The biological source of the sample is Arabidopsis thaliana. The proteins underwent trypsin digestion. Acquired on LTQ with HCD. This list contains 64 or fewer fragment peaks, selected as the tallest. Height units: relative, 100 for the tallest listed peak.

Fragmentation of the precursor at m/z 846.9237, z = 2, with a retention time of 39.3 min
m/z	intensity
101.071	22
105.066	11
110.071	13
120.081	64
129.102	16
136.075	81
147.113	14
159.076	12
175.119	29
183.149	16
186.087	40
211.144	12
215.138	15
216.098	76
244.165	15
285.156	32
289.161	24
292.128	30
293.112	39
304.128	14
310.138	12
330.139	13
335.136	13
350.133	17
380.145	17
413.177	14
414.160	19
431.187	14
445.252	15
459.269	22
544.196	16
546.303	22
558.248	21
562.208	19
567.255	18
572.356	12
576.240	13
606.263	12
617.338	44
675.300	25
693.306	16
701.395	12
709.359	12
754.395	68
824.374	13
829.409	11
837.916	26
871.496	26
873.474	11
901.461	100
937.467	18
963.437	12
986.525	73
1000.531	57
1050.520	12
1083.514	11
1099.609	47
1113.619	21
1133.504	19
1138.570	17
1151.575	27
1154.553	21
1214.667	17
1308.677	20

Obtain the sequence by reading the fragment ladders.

From precursor m/z 846.9237 and charge 2+, the neutral mass comes to 1691.833 Da.

y series (read from the C-terminus; start 19.018, water plus a proton):
y1 175.119: +156.101 = R
y(n) 289.161: +114.042 = tentatively N, or G + G
y(n) 445.252: +156.091 = a gap consistent with R, or G + V
y(n) 546.303: +101.051 = T
y(n) 617.338: +71.035 = A
y(n) 754.395: +137.057 = H
y(n) 901.461: +147.066 = F
y(n) 1000.531: +99.070 = V
y(n) 1113.619: +113.088 = L/I
y(n) 1214.667: +101.048 = T
MH+ - last y ion: 478.17 = a gap (residues unknown)

Reading from the N-terminal end, the b series starts at a proton (1.007):
b(n) 350.133: +349.126 = a gap consistent with W + Y
b(n) 693.306: +343.173 = a gap (residues unknown)

The complement of y 1214.667 lies 129.05 from b 350.133: E

These steps get as far as (349.126 Da)ETLVFHAT(156.091 Da)(114.042 Da)R, leaving the gaps open. L stands for leucine or isoleucine, which have the same mass.

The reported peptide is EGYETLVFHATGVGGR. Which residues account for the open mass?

349.126 Da is EGY, whose residues add up to 349.127.
156.091 Da is GV, whose residues add up to 156.090.
114.042 Da is GG, whose residues add up to 114.043.
Total: 1691.827 Da calculated, 1691.833 Da from the precursor.

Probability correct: 99%
Matched peaks: 110.071: imm. H | 120.081: imm. F | 136.075: imm. Y | 159.076: a2 | 175.119: y1 | 215.138: internal TL | 289.161: y3 | 293.112: internal YE | 350.133: b3 | 445.252: y5 | 546.303: y6 | 562.208: b5-18 | 617.338: y7 | 675.300: b6-18 | 693.306: b6 | 754.395: y8 | 837.916: precursor-18^2+ | 901.461: y9 | 1000.531: y10 | 1113.619: y11 | 1214.667: y12